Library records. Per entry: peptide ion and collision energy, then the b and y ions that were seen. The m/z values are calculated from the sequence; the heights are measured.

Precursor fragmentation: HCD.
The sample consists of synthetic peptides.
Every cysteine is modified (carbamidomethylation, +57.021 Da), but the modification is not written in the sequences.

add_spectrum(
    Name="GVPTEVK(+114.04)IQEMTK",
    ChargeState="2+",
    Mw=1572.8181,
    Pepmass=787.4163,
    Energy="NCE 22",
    peaks={147.113: (10, "y1"), 484.240: (10, "b5"), 508.244: (10, "y4"), 583.309: (20, "b6"), 636.302: (20, "y5"), 709.371: (999, "y11(2+)"), 749.386: (20, "y6"), 825.446: (20, "b7"), 938.531: (10, "b8"), 991.524: (40, "y7"), 1066.589: (10, "b9"), 1090.593: (30, "y8"), 1219.635: (20, "y9"), 1320.683: (10, "y10"), 1417.736: (20, "y11")}
)

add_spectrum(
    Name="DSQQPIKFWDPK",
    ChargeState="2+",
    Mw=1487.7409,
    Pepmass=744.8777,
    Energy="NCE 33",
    peaks={147.113: (110, "y1"), 203.066: (30, "b2"), 244.166: (999, "y2"), 331.125: (60, "b3"), 359.193: (30, "y3"), 459.183: (80, "b4"), 545.272: (30, "y4"), 556.236: (30, "b5"), 669.320: (20, "b6"), 692.340: (50, "y5"), 820.435: (40, "y6"), 933.519: (10, "y7"), 944.484: (50, "b8"), 1030.572: (210, "y8"), 1130.563: (30, "b9"), 1245.590: (190, "b10")}
)

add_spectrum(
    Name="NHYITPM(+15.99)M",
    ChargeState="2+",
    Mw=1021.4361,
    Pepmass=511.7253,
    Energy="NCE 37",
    peaks={150.058: (210, "y1"), 252.109: (999, "b2"), 297.094: (200, "y2"), 315.156: (70, "b5(2+)"), 394.146: (340, "y3"), 415.172: (769, "b3"), 495.194: (20, "y4"), 528.257: (370, "b4"), 629.304: (500, "b5"), 726.357: (20, "b6"), 873.392: (20, "b7")}
)

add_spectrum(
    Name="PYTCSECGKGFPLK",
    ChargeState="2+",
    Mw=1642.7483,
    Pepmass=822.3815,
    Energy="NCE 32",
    peaks={147.113: (360, "y1"), 260.197: (200, "y2"), 261.123: (679, "b2"), 357.250: (999, "y3"), 362.171: (260, "b3"), 561.340: (180, "y5"), 692.323: (330, "y12(2+)"), 746.456: (280, "y7"), 773.855: (240, "y13(2+)"), 906.487: (130, "y8"), 1035.529: (240, "y9"), 1122.561: (330, "y10"), 1282.592: (240, "y11"), 1383.640: (480, "y12")}
)

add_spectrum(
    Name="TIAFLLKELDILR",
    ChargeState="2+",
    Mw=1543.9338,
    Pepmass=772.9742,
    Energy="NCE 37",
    peaks={175.119: (310, "y1"), 215.139: (939, "b2"), 286.176: (889, "b3"), 288.203: (80, "y2"), 401.287: (639, "y3"), 433.245: (260, "b4"), 443.771: (100, "y7(2+)"), 500.314: (90, "y8(2+)"), 516.314: (120, "y4"), 546.329: (60, "b5"), 556.856: (40, "y9(2+)"), 629.398: (360, "y5"), 630.390: (150, "y10(2+)"), 665.908: (130, "y11(2+)"), 758.441: (639, "y6"), 886.536: (959, "y7"), 916.550: (30, "b8"), 999.620: (999, "y8"), 1112.704: (529, "y9"), 1144.661: (10, "b10"), 1259.772: (270, "y10"), 1330.809: (430, "y11")}
)

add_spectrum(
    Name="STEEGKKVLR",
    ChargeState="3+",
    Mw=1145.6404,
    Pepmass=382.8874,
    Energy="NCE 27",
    peaks={175.119: (140, "y1"), 189.087: (170, "b2"), 258.187: (40, "y4(2+)"), 288.203: (90, "y2"), 322.234: (10, "y5(2+)"), 350.745: (190, "y6(2+)"), 387.271: (200, "y3"), 415.266: (260, "y7(2+)"), 479.788: (999, "y8(2+)"), 515.366: (210, "y4"), 530.311: (769, "y9(2+)"), 643.461: (20, "y5"), 700.483: (130, "y6"), 829.525: (60, "y7")}
)

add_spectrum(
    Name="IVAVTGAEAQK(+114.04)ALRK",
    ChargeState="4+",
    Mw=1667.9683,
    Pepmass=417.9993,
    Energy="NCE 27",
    peaks={147.113: (30, "y1"), 213.160: (220, "b2"), 244.171: (10, "y4(2+)"), 284.197: (280, "b3"), 303.214: (100, "y2"), 365.240: (50, "y5(2+)"), 376.888: (40, "y9(3+)"), 383.265: (90, "b4"), 395.895: (20, "y10(3+)"), 416.298: (70, "y3"), 429.269: (110, "y6(2+)"), 429.577: (50, "y11(3+)"), 464.788: (719, "y7(2+)"), 487.335: (190, "y4"), 529.309: (769, "y8(2+)"), 541.334: (130, "b6"), 564.828: (370, "y9(2+)"), 593.339: (749, "y10(2+)"), 612.372: (30, "b7"), 643.862: (999, "y11(2+)"), 693.397: (180, "y12(2+)"), 728.915: (110, "y13(2+)"), 729.473: (150, "y5"), 857.532: (60, "y6"), 928.569: (70, "y7"), 1057.611: (20, "y8")}
)

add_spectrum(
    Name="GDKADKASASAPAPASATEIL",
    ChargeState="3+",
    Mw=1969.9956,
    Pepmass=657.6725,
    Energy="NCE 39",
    peaks={132.102: (579, "y1"), 173.056: (60, "b2"), 245.186: (460, "y2"), 301.151: (130, "b3"), 372.188: (210, "b4"), 487.215: (230, "b5"), 501.746: (420, "b11(2+)"), 550.273: (340, "b12(2+)"), 585.791: (999, "b13(2+)"), 615.310: (150, "b6"), 634.318: (220, "b14(2+)"), 669.836: (190, "b15(2+)"), 686.347: (180, "b7"), 773.379: (120, "b8"), 800.415: (60, "y17(2+)"), 844.416: (180, "b9"), 931.448: (190, "b10"), 1002.485: (659, "b11"), 1170.575: (579, "b13")}
)

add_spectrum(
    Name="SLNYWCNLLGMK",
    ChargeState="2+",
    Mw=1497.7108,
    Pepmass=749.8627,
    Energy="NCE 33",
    peaks={147.113: (280, "y1"), 201.123: (529, "b2"), 278.153: (60, "y2"), 315.166: (480, "b3"), 335.175: (539, "y3"), 448.259: (320, "y4"), 478.230: (130, "b4"), 511.252: (60, "y8(2+)"), 561.343: (100, "y5"), 664.309: (50, "b5"), 675.386: (240, "y6"), 835.416: (829, "y7"), 1021.496: (999, "y8"), 1184.559: (390, "y9"), 1298.602: (210, "y10")}
)